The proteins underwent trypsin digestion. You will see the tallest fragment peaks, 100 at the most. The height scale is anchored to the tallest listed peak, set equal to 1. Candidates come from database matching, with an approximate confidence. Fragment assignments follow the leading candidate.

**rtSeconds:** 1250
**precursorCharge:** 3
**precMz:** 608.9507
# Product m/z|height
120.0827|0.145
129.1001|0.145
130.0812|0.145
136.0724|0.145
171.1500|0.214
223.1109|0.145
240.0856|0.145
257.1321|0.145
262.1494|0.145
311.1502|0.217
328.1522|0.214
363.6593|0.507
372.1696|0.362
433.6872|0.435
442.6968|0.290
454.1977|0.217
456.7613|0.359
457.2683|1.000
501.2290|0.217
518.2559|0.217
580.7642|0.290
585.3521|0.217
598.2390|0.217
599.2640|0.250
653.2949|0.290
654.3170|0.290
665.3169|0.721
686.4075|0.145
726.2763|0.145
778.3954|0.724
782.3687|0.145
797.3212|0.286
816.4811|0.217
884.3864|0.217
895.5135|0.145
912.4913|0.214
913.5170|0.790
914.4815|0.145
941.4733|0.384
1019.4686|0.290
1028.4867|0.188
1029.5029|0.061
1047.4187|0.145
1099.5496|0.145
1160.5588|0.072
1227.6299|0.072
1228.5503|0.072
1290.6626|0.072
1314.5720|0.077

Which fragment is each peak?
F immonium 120.0827
y1-H2O 129.1001
y1-NH3 130.0812
y2 262.1494
b6(2+) 363.6593
b8-H2O(2+) 433.6872
b8(2+) 442.6968
b3 454.1977
y4-NH3 501.2290
y4 518.2559
b10(2+) 580.7642
b5 598.2390
b11(2+) 654.3170
y5 665.3169
y6 778.3954
b13(2+) 782.3687
b7 797.3212
b8 884.3864
y7 941.4733
y8 1028.4867
y8+i 1029.5029
b9 1047.4187
y9 1099.5496
b10 1160.5588
y10 1227.6299

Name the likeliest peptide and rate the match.
  RC[+57.0215]HGSQASYLFQQDK (confidence 0.99)

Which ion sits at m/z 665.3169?
m/z 665.3169 is due to y5, that is, the last 5 residues (FQQDK), charge 1+.

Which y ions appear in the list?
y2, y4, y5, y6, y7, y8, y9 and y10.

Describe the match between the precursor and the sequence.
The theoretical m/z is 608.9530, which gives an error of -3.9 ppm.

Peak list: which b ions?
b3, b5, b6, b7, b8, b9, b10, b11 and b13.